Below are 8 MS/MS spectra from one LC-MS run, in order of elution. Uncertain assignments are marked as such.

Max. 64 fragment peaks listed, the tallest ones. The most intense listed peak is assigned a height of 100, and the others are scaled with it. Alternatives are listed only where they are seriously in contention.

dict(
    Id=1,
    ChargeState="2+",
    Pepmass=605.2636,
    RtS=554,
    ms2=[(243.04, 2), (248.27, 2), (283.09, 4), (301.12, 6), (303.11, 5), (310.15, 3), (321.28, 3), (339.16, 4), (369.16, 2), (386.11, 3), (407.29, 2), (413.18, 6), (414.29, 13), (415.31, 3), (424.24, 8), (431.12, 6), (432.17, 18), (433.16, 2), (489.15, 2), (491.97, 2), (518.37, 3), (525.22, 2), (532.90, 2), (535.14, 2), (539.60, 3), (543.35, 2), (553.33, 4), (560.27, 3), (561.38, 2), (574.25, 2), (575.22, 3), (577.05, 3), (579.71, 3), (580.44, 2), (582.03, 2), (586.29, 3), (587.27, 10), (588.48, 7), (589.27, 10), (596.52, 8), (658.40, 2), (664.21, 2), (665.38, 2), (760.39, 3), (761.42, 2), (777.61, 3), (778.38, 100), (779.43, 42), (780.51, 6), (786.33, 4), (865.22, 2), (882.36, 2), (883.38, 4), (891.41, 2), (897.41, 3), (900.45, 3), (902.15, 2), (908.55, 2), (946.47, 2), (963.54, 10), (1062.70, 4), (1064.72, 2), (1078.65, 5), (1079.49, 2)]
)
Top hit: MN(+0.98)GQPQENYK
Conf.: 95%
Calculated monoisotopic mass: 1208.5132 Da
Precursor neutral mass: 1208.513 Da
Ions assigned:
310.15 y2 +YK
424.24 y3 +N
553.33 y4 +E
778.38 y6 +PQ
963.54 y8 +GQ
1078.65 y9 +N(+0.98)
432.17 b4
786.33 b7 +PQE
900.45 b8 +N
760.39 y6-H2O
414.29 b4-H2O
882.36 b8-H2O
883.38 b8-NH3
596.52 prec-H2O^2
415.31 b4-H2O+i
433.16 b4+i
779.43 y6+i
1079.49 y9+i

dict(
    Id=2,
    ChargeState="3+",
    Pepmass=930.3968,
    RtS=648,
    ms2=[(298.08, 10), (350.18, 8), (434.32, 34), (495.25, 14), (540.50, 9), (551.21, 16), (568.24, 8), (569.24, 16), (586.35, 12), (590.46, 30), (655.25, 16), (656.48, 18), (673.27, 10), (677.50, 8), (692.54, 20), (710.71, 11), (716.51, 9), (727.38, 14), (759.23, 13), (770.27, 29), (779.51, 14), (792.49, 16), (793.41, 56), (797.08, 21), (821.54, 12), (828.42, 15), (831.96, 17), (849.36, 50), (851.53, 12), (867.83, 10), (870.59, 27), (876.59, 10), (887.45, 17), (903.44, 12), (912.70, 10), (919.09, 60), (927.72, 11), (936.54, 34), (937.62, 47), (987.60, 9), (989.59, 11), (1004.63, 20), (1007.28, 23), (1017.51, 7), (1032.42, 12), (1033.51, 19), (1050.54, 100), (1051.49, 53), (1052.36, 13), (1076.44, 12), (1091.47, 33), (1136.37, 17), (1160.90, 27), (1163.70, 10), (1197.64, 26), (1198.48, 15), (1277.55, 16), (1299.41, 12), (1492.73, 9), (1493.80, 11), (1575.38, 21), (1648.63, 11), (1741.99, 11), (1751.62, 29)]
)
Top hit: SDSSQVSSPERDSETFNSGDSGVGDSR
Conf.: 90%
Calculated monoisotopic mass: 2788.1656 Da
Precursor neutral mass: 2788.169 Da
Ions assigned:
434.32 y4
590.46 y6 +GV
677.50 y7 +S
792.49 y8 +D
849.36 y9 +G
936.54 y10 +S
1050.54 y11 +N
1197.64 y12 +F
1004.63 b10
797.08 b15^2
870.59 b16^2 +F
927.72 b17^2 +N
1033.51 y11-NH3
586.35 b6-H2O
987.60 b10-NH3
1091.47 b21-H2O^2
1051.49 y11+i
1198.48 y12+i

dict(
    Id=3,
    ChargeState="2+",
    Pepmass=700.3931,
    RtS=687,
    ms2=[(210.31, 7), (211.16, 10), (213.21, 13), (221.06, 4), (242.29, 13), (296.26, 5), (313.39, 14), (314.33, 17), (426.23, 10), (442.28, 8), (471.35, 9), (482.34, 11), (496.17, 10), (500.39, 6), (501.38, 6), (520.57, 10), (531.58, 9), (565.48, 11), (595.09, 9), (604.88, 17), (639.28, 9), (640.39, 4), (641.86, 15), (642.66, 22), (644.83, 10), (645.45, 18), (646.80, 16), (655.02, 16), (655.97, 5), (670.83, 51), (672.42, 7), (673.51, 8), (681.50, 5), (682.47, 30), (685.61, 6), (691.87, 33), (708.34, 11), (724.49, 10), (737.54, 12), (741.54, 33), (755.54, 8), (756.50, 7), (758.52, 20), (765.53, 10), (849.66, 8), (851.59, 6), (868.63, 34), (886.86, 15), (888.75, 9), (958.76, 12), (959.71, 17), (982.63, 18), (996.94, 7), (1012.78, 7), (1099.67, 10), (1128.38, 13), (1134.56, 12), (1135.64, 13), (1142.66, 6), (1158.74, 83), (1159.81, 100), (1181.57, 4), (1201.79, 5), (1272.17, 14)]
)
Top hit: LKAEAELLQQQ(+0.98)K
Conf.: 50%
Runners-up: LKAEAELLQQ(+0.98)QK (confidence 40%); LKAEAELLQ(+0.98)QQK (confidence 10%)
Precursor neutral mass: 1398.772 Da
Ions assigned for the first candidate:
645.45 y5
758.52 y6 +L
958.76 y8 +AE
1158.74 y10 +AE
242.29 b2 +LK
313.39 b3 +A
442.28 b4 +E
755.54 b7 +AEL
868.63 b8 +L
741.54 y6-NH3
296.26 b3-NH3
737.54 b7-H2O
851.59 b8-NH3
691.87 prec-H2O^2

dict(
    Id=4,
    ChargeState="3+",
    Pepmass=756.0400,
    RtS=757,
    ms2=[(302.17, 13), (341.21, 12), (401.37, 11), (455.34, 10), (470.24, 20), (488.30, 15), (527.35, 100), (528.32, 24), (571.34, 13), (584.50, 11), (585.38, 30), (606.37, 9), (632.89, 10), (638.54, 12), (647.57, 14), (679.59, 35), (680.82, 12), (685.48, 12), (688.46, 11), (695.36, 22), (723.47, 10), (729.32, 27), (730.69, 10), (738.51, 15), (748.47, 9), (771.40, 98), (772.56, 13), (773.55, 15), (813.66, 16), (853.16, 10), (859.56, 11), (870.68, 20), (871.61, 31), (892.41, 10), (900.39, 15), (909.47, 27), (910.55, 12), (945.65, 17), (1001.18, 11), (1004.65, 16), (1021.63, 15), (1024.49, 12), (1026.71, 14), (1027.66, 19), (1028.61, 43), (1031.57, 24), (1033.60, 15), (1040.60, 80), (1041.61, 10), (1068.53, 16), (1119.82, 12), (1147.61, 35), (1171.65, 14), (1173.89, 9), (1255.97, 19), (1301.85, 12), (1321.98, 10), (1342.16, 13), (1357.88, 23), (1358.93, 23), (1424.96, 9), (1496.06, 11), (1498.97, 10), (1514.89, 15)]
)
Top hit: DVPKPM(+15.99)PQPIDSSSPFPKDPA
Conf.: 80%
Runners-up: something else (confidence 20%)
Precursor neutral mass: 2265.098 Da
Ions assigned:
302.17 y3 +DPA
527.35 y5 +PK
771.40 y7 +PF
945.65 y9 +SS
1147.61 y11 +DS
1357.88 y13 +PI
679.59 y13^2
1026.71 y19^2
909.47 b8
455.34 b8^2
1119.82 b10 +PI
748.47 b14^2
870.68 b16^2 +PF
1040.60 b19^2 +PKD
892.41 b8-NH3
1031.57 b19-H2O^2
528.32 y5+i
772.56 y7+i
910.55 b8+i
1358.93 y13+i

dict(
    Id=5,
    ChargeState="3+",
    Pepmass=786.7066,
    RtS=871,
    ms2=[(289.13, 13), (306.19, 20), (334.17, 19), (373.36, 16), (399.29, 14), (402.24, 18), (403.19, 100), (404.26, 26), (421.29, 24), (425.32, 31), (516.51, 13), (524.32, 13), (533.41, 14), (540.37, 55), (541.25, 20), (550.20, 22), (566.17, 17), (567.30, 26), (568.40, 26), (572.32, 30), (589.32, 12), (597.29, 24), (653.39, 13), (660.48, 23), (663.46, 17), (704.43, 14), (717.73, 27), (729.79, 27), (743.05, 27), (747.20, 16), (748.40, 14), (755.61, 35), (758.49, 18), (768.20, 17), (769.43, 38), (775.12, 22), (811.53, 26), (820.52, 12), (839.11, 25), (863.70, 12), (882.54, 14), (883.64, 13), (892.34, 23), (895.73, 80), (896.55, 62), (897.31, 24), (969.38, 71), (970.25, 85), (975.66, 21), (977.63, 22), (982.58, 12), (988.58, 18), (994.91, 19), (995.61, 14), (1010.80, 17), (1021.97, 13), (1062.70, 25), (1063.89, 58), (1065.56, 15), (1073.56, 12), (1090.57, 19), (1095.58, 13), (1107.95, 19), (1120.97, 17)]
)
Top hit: FSWFIDDVEVHTAQ(+0.98)THAPEK
Conf.: 65%
Runners-up: something else (confidence 35%)
Precursor neutral mass: 2357.098 Da
Ions assigned:
373.36 y3 +PEK
811.53 y7
882.54 y8 +A
895.73 y16^2
969.38 y17^2 +F
1062.70 y18^2 +W
421.29 b3 +FSW
839.11 b14^2
403.19 b3-H2O
663.46 b5-H2O
404.26 b3-H2O+i

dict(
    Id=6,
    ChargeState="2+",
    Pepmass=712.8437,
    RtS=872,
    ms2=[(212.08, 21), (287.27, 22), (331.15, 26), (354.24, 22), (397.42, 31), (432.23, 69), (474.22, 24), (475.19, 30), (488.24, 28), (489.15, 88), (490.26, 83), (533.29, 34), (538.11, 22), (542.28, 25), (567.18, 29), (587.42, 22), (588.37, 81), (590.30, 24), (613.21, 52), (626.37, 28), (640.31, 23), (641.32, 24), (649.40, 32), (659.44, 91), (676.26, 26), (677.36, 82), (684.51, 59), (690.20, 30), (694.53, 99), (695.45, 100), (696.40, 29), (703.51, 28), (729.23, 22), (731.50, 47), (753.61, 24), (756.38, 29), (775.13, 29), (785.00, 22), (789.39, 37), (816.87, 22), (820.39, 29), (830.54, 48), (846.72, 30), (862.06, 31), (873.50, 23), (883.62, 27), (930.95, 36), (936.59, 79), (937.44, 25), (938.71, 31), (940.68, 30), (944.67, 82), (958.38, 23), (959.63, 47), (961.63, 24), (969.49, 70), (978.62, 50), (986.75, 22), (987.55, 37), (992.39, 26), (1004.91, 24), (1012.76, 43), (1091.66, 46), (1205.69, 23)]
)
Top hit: GEFFNELVGQQ(+0.98)R
Conf.: 65%
Runners-up: GEFFNELVGQ(+0.98)QR (confidence 35%)
Precursor neutral mass: 1423.673 Da
Ions assigned for the first candidate:
432.23 y3 +QQ(+0.98)R
489.15 y4 +G
588.37 y5 +V
830.54 y7 +EL
944.67 y8 +N
1091.66 y9 +F
684.51 y11^2 +EF
936.59 b8
287.27 y2-NH3
820.39 b7-NH3
937.44 b8+i

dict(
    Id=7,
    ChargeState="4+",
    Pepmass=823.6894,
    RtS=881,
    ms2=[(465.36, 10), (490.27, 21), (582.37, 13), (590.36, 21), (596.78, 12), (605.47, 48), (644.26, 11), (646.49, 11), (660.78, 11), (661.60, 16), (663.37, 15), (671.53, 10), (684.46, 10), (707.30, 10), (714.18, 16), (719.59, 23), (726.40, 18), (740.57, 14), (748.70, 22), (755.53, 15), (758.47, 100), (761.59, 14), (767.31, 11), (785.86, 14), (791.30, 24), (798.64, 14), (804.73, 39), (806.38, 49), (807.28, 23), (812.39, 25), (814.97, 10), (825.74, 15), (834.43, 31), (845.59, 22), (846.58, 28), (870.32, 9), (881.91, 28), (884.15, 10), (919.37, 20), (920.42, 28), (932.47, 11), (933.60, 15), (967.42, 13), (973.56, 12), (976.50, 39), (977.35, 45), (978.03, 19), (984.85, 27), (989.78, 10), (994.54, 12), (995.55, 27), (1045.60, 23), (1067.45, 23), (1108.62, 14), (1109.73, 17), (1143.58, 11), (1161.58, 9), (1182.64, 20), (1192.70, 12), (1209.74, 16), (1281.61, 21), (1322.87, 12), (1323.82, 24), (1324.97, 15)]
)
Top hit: no confident match
Precursor neutral mass: 3290.728 Da

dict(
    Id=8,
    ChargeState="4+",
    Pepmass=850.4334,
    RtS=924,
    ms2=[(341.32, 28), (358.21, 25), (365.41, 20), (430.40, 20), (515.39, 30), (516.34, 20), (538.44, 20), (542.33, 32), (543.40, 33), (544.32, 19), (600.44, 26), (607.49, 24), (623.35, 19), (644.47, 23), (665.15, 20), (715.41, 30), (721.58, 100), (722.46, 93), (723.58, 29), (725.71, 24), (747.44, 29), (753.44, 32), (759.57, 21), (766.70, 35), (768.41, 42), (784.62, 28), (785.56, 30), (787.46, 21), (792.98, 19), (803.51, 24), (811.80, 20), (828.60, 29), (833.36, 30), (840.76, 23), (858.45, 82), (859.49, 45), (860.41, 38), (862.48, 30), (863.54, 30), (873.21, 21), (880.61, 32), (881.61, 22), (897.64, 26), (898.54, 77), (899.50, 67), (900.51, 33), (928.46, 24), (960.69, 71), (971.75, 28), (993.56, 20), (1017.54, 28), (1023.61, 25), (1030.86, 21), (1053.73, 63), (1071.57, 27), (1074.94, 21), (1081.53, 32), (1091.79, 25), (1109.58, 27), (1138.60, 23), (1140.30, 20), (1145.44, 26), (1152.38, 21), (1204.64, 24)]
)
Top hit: LKNGEQLNPDQLEAVEKYEEVLHN(+0.98)LEFAK
Conf.: 65%
Runners-up: LKN(+0.98)GEQLNPDQLEAVEKYEEVLHNLEFAK (confidence 10%); something else (confidence 25%)
Precursor neutral mass: 3397.704 Da
Ions assigned for the first candidate:
365.41 y3 +FAK
607.49 y5 +LE
430.40 y7^2 +HN(+0.98)
1071.57 y9 +VL
960.69 y16^2
1081.53 y18^2 +LE
721.58 y18^3
542.33 b5
897.64 b8 +QLN
1109.58 b10 +PD

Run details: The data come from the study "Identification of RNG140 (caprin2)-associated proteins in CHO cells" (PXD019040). Species of origin: Rattus norvegicus. The study looks for proteins that associate with the RNA-binding protein RNG140 (caprin2), which is involved in translational regulation. CHO cells stably expressing GFP or RNG140-GFP were immunoprecipitated with anti-GFP, and the co-precipitated proteins were identified by mass spectrometry. The sample: strain: CHO; material: cells; genotype: stable expression of RNG140-GFP; treatment: anti-GFP immunoprecipitation; extract: immunoprecipitate, in-gel trypsin digest. The digest was prepared with trypsin. Mass spectrometer: LTQ Orbitrap Elite. Expect fragment mass errors of up to 0.5 m/z.